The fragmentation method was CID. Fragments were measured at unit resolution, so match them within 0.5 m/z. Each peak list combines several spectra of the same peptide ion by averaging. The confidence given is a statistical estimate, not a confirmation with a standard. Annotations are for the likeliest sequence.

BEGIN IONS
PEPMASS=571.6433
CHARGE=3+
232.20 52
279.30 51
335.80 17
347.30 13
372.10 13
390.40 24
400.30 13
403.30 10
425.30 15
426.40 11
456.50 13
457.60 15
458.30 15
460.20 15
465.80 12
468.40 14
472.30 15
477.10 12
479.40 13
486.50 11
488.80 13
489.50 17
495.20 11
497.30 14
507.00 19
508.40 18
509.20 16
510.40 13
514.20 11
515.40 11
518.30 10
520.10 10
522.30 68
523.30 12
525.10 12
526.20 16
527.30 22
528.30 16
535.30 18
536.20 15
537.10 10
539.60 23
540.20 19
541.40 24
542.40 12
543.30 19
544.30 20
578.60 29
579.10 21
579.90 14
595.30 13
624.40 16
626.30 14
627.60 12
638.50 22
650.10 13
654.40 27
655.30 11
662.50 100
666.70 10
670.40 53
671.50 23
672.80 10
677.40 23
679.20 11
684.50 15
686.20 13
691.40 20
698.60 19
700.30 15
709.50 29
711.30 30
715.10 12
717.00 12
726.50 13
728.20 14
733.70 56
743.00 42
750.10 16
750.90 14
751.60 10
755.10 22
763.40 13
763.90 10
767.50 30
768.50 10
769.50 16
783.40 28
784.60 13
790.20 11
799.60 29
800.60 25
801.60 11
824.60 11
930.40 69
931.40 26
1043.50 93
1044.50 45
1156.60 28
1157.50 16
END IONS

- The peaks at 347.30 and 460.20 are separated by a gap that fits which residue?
  Subtraction gives 112.90, which matches the residue mass of leucine or isoleucine (L/I) (113.08).

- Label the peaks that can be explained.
  232.20: y2 +GR
347.30: y3 +D
460.20: y4 +L
279.30: y5²⁺ +P
670.40: y6 +L
783.40: y7 +I
662.50: y12²⁺
726.50: y13²⁺ +Q
755.10: y14²⁺ +G
400.30: b8²⁺
930.40: b9 +M
465.80: b9²⁺
1043.50: b10 +I
522.30: b10²⁺
1156.60: b11 +L
579.10: b11²⁺
627.60: b12²⁺ +P
671.50: y6+i
784.60: y7+i
931.40: b9+i
1044.50: b10+i
1157.50: b11+i

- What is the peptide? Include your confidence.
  {"GFGQPQLAMILPLDGR": "99%"}